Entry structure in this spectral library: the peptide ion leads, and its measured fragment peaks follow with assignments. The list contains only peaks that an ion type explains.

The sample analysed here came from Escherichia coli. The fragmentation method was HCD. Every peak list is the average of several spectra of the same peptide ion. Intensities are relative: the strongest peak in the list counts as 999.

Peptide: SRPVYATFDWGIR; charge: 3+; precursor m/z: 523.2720
moz: 120.081 rel_int: 999 ion: Imm-F
moz: 136.076 rel_int: 629 ion: Imm-Y
moz: 143.118 rel_int: 103 ion: int GI-CO
moz: 155.082 rel_int: 45 ion: int AT-H2O
moz: 159.092 rel_int: 324 ion: Imm-W
moz: 169.134 rel_int: 167 ion: int PV-CO
moz: 171.113 rel_int: 108 ion: int GI
moz: 173.092 rel_int: 51 ion: int AT
moz: 175.119 rel_int: 380 ion: y1
moz: 197.129 rel_int: 202 ion: int PV
moz: 221.128 rel_int: 184 ion: int TF-CO
moz: 227.114 rel_int: 159 ion: b2-NH3
moz: 231.115 rel_int: 53 ion: int TF-H2O
moz: 235.108 rel_int: 58 ion: int YA
moz: 244.139 rel_int: 93 ion: b2
moz: 249.123 rel_int: 54 ion: int TF
moz: 257.642 rel_int: 59 ion: y4-NH3++
moz: 263.103 rel_int: 79 ion: int FD
moz: 288.203 rel_int: 55 ion: y2
moz: 328.197 rel_int: 62 ion: y3-NH3
moz: 345.225 rel_int: 288 ion: y3
moz: 412.266 rel_int: 121 ion: a4
moz: 440.262 rel_int: 328 ion: b4
moz: 514.272 rel_int: 103 ion: y4-NH3
moz: 531.304 rel_int: 827 ion: y4
moz: 575.331 rel_int: 190 ion: a5
moz: 603.326 rel_int: 380 ion: b5
moz: 628.320 rel_int: 51 ion: y5-H2O
moz: 646.337 rel_int: 577 ion: y5
moz: 674.362 rel_int: 364 ion: b6
moz: 747.413 rel_int: 74 ion: a7
moz: 757.396 rel_int: 219 ion: b7-H2O
moz: 775.408 rel_int: 137 ion: b7
moz: 793.402 rel_int: 246 ion: y6
moz: 1019.488 rel_int: 47 ion: b9-H2O
moz: 1037.501 rel_int: 69 ion: b9
Confidence: 0.99

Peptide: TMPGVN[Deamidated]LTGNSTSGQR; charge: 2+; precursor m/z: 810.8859
moz: 127.088 rel_int: 14 ion: int PG-CO
moz: 129.103 rel_int: 49 ion: int GV-CO
moz: 155.083 rel_int: 175 ion: int PG
moz: 157.098 rel_int: 128 ion: int GV
moz: 175.120 rel_int: 81 ion: y1
moz: 205.102 rel_int: 152 ion: a2
moz: 233.097 rel_int: 60 ion: b2
moz: 254.152 rel_int: 166 ion: int PGV
moz: 360.201 rel_int: 20 ion: y3
moz: 369.179 rel_int: 99 ion: int PGVN[Deamidated]
moz: 447.234 rel_int: 30 ion: y4
moz: 468.233 rel_int: 14 ion: b5-H2O
moz: 482.270 rel_int: 38 ion: int PGVN[Deamidated]L
moz: 548.284 rel_int: 31 ion: y5
moz: 617.812 rel_int: 16 ion: y12++
moz: 635.315 rel_int: 84 ion: y6
moz: 685.843 rel_int: 120 ion: y14-H2O++
moz: 694.848 rel_int: 999 ion: y14++
moz: 749.358 rel_int: 30 ion: y7
moz: 750.351 rel_int: 22 ion: y7 iso1
moz: 760.371 rel_int: 19 ion: y15++
moz: 806.379 rel_int: 156 ion: y8
moz: 807.371 rel_int: 130 ion: y8 iso1
moz: 890.404 rel_int: 16 ion: y9-NH3
moz: 907.428 rel_int: 266 ion: y9
moz: 1020.513 rel_int: 142 ion: y10
moz: 1117.535 rel_int: 17 ion: y11-H2O
moz: 1118.524 rel_int: 22 ion: y11-NH3
moz: 1135.545 rel_int: 286 ion: y11
moz: 1234.616 rel_int: 35 ion: y12
moz: 1291.637 rel_int: 70 ion: y13
moz: 1388.692 rel_int: 165 ion: y14
Confidence: 0.99